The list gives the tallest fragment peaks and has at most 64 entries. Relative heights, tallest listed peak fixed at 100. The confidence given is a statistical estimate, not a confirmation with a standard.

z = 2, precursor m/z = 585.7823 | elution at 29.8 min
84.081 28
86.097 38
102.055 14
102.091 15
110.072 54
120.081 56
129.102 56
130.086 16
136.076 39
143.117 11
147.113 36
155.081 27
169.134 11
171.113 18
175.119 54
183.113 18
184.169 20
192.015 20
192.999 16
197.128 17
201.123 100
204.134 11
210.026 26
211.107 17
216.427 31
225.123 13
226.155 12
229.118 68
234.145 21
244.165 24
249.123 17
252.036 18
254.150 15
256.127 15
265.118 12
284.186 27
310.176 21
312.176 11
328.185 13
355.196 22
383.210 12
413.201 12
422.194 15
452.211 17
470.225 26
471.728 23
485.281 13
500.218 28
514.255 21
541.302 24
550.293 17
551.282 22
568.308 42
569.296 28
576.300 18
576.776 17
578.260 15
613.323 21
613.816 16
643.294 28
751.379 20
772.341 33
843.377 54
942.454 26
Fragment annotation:
102.06	a1
110.07	imm(H)
175.12	y1
201.12	a2
211.11	b2-18
229.12	b2
310.18	b3-18
312.18	y2
328.19	b3
383.21	y3
422.19	y7^2
471.73	y8^2
514.26	y4
576.78	parent-18^2
643.29	y5
772.34	y6
843.38	y7
942.45	y8
Possible peptides:
* EVVAEEMAHR (very high)
Molecular formula: C48H79N15O17S | Share of listed intensity explained: 36% | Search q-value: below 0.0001 | Protein match: Formin-binding protein 1-like (Fnbp1l, Q8K012) | Position in protein: 87-96

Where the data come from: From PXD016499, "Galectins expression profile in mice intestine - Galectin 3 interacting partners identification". The specimen is from Mus musculus. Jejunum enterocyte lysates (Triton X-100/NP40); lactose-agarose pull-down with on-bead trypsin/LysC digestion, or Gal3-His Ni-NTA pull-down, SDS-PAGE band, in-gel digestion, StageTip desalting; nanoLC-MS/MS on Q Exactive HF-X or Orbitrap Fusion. Conditions of this sample: strain: C57BL/6; material: jejunum enterocytes. Enzymatic digestion was performed using trypsin. The technique used to fragment the peptides was HCD.